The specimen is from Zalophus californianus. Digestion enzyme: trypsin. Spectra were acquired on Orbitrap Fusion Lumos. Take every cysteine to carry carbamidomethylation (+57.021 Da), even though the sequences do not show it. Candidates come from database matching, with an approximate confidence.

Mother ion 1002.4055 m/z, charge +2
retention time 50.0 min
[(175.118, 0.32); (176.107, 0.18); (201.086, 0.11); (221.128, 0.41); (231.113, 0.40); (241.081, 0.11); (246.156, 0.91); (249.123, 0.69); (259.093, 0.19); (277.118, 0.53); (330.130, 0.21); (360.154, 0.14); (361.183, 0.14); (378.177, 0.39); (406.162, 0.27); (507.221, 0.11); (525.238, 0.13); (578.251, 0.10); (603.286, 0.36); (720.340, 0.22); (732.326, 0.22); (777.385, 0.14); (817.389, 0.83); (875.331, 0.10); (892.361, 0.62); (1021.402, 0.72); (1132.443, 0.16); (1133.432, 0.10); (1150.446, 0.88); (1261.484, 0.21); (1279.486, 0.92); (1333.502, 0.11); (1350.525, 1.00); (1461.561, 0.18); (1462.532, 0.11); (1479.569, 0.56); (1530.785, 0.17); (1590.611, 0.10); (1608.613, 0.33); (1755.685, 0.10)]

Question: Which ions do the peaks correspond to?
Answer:
- 175.12: y(1)
- 246.16: y(2)
- 361.18: y(3)
- 603.29: y(5)
- 732.33: y(6)
- 892.36: y(7)
- 1021.40: y(8)
- 1150.45: y(9)
- 1279.49: y(10)
- 1350.53: y(11)
- 1479.57: y(12)
- 1608.61: y(13)
- 1755.69: y(14)
- 249.12: b(2)
- 525.24: b(4)
- 875.33: y(7)-NH3
- 1132.44: y(9)-H2O
- 1261.48: y(10)-H2O
- 1333.50: y(11)-NH3
- 1461.56: y(12)-H2O
- 1462.53: y(12)-NH3
- 1590.61: y(13)-H2O
- 231.11: b(2)-H2O
- 378.18: b(3)-H2O
- 507.22: b(4)-H2O
- 221.13: a(2)
- 201.09: internal EA
- 241.08: internal EE-H2O
- 259.09: internal EE
- 277.12: internal FE
- 330.13: internal EEA
- 406.16: internal FEE

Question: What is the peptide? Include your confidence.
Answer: FTFEEAEEECENQDAR [firm]